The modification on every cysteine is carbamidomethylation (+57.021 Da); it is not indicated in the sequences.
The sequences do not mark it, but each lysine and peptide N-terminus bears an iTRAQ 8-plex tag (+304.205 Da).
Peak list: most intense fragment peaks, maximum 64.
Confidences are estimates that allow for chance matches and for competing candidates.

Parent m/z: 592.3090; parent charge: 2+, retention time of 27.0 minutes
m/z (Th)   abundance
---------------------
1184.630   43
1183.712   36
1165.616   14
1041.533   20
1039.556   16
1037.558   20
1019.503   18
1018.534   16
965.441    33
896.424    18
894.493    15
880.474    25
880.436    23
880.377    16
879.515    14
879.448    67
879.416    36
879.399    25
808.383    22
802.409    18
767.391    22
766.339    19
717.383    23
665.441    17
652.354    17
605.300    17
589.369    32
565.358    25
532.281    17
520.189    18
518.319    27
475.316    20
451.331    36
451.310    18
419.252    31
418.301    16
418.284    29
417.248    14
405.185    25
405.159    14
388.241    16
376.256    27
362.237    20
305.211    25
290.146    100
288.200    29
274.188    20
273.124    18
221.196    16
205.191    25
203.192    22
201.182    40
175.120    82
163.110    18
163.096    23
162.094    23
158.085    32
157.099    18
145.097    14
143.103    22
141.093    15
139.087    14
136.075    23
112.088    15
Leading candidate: AFEDELR
Probability: 95%
Alternatives: n/a
PTMs: only the fixed ones
Molecular formula: C45[13C]7H82N13[15N]O17
Theoretical neutral mass: 1182.6188 Da
Mass error: -12.9 ppm
Intensity explained: 16%
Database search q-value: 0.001
Protein: Spectrin beta chain (SPTB, A0ABI8ABE0)
Precursor neutral mass: 1182.603 Da
Stretches of unproven order: F2-E3
Fragment ions: 175.120 y1, 288.200 y2, 417.248 y3, 532.281 y4, 808.383 y6, 376.256 b1, 652.354 b3, 767.391 b4, 896.424 b5, 112.088 R-NH3 immonium

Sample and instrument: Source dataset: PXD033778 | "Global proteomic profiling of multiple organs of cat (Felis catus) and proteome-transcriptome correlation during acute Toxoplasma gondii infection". The sample material stems from Felis catus. Digested with trypsin. Instrument: TripleTOF 5600.